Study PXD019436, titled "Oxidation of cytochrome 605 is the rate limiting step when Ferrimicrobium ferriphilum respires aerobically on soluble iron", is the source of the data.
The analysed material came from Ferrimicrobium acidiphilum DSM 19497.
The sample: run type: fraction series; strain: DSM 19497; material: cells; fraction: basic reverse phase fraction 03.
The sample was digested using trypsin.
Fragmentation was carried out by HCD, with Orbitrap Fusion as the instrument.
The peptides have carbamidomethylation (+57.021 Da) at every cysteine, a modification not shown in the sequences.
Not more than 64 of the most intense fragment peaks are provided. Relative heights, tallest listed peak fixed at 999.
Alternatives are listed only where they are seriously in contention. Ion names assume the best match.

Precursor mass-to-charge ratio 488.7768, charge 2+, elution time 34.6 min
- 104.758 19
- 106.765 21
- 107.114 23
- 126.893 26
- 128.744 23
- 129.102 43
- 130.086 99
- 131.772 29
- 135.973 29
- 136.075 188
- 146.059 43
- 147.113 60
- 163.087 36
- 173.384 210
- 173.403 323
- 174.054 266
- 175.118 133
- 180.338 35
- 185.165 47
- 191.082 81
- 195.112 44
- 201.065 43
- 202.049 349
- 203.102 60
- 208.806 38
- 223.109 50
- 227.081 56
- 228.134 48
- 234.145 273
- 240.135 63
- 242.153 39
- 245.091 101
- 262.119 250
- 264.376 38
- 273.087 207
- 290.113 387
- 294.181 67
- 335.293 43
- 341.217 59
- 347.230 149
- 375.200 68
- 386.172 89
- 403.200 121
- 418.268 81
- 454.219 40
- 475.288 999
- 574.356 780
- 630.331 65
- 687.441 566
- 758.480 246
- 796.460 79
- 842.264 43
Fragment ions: 147.113 -> y1, 234.145 -> y2, 347.230 -> y3, 418.268 -> y4, 475.288 -> y5, 574.356 -> y6, 687.441 -> y7, 758.480 -> y8, 290.113 -> b2, 403.200 -> b3, 630.331 -> b6, 129.102 -> y1-H2O, 130.086 -> y1-NH3, 191.082 -> a1, 262.119 -> a2, 375.200 -> a3, 228.134 -> VGA internal, 341.217 -> ALVG internal
Rank 1: W[Dioxidation]ALVGALSK - 90%
Modified residues: dioxidation on W1
Elemental formula: C45H73N11O13
Theoretical neutral mass: 975.5389 Da
Mass error: +0.1 ppm
Intensity explained: 60%
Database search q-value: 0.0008
Organism: Ferrimicrobium acidiphilum
Observed mass: 975.539 Da
Order not shown by the fragments: none